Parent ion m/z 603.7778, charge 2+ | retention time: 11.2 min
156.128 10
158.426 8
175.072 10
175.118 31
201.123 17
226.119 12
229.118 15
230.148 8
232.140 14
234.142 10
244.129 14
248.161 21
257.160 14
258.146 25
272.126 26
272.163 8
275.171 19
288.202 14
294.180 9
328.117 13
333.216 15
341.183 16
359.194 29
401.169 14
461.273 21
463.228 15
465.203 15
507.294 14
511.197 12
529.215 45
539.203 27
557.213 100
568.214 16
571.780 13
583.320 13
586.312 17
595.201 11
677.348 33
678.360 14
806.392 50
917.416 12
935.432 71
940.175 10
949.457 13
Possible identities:
- GDVEESESVQK 99%
Calculated monoisotopic mass: 1205.5412 Da
Share of listed intensity explained: 34%
Bond coverage: 5 of 10
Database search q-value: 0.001
Order not fixed by the main ion series: G1-V3, S6-E7, S8-V9, Q10-K11
Peak annotations: 275.171 y2 | 461.273 y4 | 677.348 y6 | 806.392 y7 | 935.432 y8 | 272.126 b3 | 401.169 b4 | 257.160 y2-H2O | 258.146 y2-NH3 | 917.416 y8-H2O | 244.129 a3

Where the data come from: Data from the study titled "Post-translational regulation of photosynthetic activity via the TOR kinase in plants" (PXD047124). The material is from Nicotiana benthamiana. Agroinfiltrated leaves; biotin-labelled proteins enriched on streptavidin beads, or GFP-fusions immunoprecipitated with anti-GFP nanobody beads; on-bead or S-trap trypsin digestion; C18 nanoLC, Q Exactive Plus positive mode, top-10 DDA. Recorded for this sample: material: leaf. The protease here was trypsin. Note that fragmentation was by HCD.